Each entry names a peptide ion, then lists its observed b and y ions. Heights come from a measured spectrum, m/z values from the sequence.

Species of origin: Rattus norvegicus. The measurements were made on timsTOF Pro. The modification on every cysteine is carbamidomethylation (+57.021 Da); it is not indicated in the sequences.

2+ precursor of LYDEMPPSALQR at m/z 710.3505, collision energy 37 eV
277.155 (89) [b2],
416.262 (60) [y3],
487.299 (60) [y4],
521.224 (100) [b4],
671.383 (87) [y6],
768.436 (75) [y7],
899.477 (75) [y8],
1028.519 (27) [y9],
1143.546 (38) [y10]

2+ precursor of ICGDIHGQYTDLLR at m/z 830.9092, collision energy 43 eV
274.122 (70) [b2],
288.203 (58) [y2],
401.287 (71) [y3],
446.170 (63) [b4],
516.314 (67) [y4],
617.362 (60) [y5],
696.313 (77) [b6],
753.335 (22) [b7],
780.425 (49) [y6],
881.393 (66) [b8],
908.484 (100) [y7],
965.505 (55) [y8],
1102.564 (41) [y9],
1215.648 (72) [y10],
1260.531 (21) [b11],
1373.615 (97) [b12],
1486.699 (45) [b13]

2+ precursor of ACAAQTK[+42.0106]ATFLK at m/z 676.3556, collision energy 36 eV
232.075 (78) [b2],
303.112 (100) [b3],
407.265 (75) [y3],
508.313 (61) [y4],
579.350 (11) [y5],
603.256 (38) [b6],
749.456 (68) [y6],
773.361 (78) [b7],
850.503 (37) [y7],
945.446 (10) [b9],
978.562 (49) [y8],
1049.599 (50) [y9],
1120.636 (53) [y10]

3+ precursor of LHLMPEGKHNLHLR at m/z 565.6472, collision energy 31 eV
251.150 (53) [b2],
364.234 (50) [b3],
395.228 (54) [y6++],
425.262 (89) [y3],
487.786 (100) [y8++],
495.275 (83) [b4],
538.346 (42) [y4],
592.328 (72) [b5],
600.833 (51) [y10++],
635.840 (88) [b11++],
652.389 (39) [y5],
666.354 (82) [y11++],
722.896 (61) [y12++],
789.448 (48) [y6],
791.425 (65) [y13++],
974.564 (17) [y8],
1200.660 (53) [y10]

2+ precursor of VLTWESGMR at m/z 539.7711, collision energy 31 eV
213.160 (15) [b2],
314.207 (20) [b3],
363.181 (18) [y3],
450.213 (16) [y4],
579.255 (82) [y5],
629.329 (16) [b5],
765.335 (69) [y6],
866.383 (100) [y7],
979.467 (39) [y8]

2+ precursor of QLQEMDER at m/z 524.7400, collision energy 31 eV
304.162 (100) [y2],
419.188 (34) [y3],
550.229 (50) [y4],
679.272 (52) [y5],
807.330 (88) [y6],
920.414 (27) [y7]

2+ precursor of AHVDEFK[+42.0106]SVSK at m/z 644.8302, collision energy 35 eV
209.103 (67) [b2],
234.145 (53) [y2],
308.172 (53) [b3],
333.213 (59) [y3],
420.245 (77) [y4],
423.199 (42) [b4],
552.241 (47) [b5],
590.351 (71) [y5],
699.310 (77) [b6],
737.419 (42) [y6],
866.462 (48) [y7],
869.415 (53) [b7],
956.447 (75) [b8],
981.489 (100) [y8],
1055.516 (71) [b9],
1080.557 (75) [y9],
1142.548 (43) [b10]

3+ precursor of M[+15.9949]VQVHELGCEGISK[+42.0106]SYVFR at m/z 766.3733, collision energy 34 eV
247.111 (38) [b2],
322.187 (27) [y2],
375.170 (36) [b3],
421.232 (46) [y6++],
421.256 (31) [y3],
455.726 (32) [b8++],
464.748 (50) [y7++],
474.238 (18) [b4],
521.290 (35) [y8++],
535.742 (30) [b9++],
549.801 (25) [y9++],
584.319 (26) [y4],
600.263 (35) [b10++],
614.322 (37) [y10++],
628.774 (67) [b11++],
671.351 (31) [y5],
685.316 (30) [b12++],
694.337 (52) [y11++],
722.848 (54) [y12++],
728.832 (30) [b13++],
740.340 (16) [b6],
813.884 (14) [b14++],
841.457 (21) [y6],
843.911 (20) [y14++],
853.424 (25) [b7],
857.400 (27) [b15++],
910.445 (34) [b8],
912.441 (24) [y15++],
928.489 (100) [y7],
988.466 (20) [b17++],
1026.004 (24) [y17++],
1041.573 (31) [y8],
1070.476 (19) [b9],
1075.539 (21) [y18++],
1098.594 (12) [y9],
1199.518 (17) [b10],
1227.637 (22) [y10],
1256.540 (14) [b11],
1369.624 (19) [b12],
1387.667 (14) [y11]